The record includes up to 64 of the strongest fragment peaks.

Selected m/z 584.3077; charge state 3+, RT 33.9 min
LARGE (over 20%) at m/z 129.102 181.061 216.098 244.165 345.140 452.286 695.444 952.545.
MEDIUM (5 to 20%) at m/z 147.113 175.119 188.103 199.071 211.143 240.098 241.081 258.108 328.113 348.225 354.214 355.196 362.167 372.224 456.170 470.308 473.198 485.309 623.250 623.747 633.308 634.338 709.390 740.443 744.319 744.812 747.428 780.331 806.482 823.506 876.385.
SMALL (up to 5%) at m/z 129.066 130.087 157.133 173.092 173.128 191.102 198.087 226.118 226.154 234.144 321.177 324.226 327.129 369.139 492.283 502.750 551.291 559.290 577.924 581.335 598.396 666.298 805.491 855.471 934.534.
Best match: [-17.0265]-QHRLDQDKIEALSSK
Estimated confidence: high
Close rivals: n/a
Elemental formula: C74H123N23O26
Theoretical neutral mass: 1749.9010 Da
Precursor error: +0.2 ppm
Intensity explained: 13%
Bond coverage: 7 of 14
Protein's organism: Homo sapiens
Order not fixed by the main ion series: Q1-D5, Q6-D7, E10-L12
Annotation:
mz,ion
129.102,y1-H2O
130.087,y1-NH3
147.113,y1
234.144,y2
321.177,y3
502.750,b8^2
551.291,y10-NH3^2
559.290,b9^2
633.308,b5
634.338,y6
747.428,y7
876.385,b7

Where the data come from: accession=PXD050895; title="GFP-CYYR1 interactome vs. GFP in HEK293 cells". The specimen is from Homo sapiens. Sample conditions: strain: HEK293; material: cell lysate; extract: GFP-Trap affinity pull-down. Peptides were produced with trypsin as the protease. Fragment spectra were generated by HCD and measured on Q Exactive HF-X.